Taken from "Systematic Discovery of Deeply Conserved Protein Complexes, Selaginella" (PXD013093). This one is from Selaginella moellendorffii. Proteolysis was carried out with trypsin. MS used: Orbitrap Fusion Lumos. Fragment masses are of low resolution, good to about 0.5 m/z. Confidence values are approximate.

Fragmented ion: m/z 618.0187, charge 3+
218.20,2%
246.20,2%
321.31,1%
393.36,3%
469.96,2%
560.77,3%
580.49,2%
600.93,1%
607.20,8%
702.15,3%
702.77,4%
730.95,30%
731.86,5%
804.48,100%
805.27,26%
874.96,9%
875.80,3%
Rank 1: NMFGPSVPKPIDILVPK, 90%
Mods: none
Monoisotopic mass: 1851.0328 Da
Explained intensity: 69%
Backbone bonds with an ion: 4 of 16
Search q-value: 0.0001
Observed mass: 1851.034 Da
Order not fixed by the main ion series: N1-M2, P5-V7, P8-K17
Fragment annotation: y10 2+ 560.77 | y13 2+ 702.15 | y14 2+ 730.95 | y15 2+ 804.48 | b2 246.20 | b3 393.36